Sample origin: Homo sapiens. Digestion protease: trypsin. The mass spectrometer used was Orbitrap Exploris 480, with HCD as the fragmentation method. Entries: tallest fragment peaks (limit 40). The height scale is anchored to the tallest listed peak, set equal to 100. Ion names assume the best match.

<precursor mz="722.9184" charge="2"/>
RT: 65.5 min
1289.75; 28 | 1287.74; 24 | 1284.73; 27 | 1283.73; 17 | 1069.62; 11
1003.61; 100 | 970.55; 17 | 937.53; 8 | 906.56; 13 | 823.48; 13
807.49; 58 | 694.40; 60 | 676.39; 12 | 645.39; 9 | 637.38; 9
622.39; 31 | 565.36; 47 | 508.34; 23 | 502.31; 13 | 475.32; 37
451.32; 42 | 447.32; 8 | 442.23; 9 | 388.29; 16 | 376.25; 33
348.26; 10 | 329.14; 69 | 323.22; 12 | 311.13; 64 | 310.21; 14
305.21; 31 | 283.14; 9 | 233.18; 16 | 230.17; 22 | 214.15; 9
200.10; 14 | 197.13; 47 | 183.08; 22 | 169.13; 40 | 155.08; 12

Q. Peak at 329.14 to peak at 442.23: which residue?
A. The gap amounts to 113.09; the matching residue is leucine or isoleucine (L/I) at residue mass 113.08.

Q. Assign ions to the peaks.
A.
| m/z | ion |
|---|---|
| 451.32 | y1 |
| 565.36 | y2 |
| 694.40 | y3 |
| 807.49 | y4 |
| 906.56 | y5 |
| 1003.61 | y6 |
| 502.31 | y6²⁺ |
| 329.14 | b3 |
| 442.23 | b4 |
| 676.39 | y3-H2O |
| 183.08 | b2-H2O |
| 311.13 | b3-H2O |
| 169.13 | int. PV-CO |
| 197.13 | int. PV |
| 200.10 | int. AQ |
| 310.21 | int. LPV |
| 305.21 | intact tag |

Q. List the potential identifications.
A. EAQLPVIENK[TMTpro] [0.99]

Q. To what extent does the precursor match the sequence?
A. theoretical_mz=722.9202; error=-2.4 ppm.

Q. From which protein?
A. Plasminogen (PLG, P00747), residues 718 to 727.

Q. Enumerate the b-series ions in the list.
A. b3 and b4.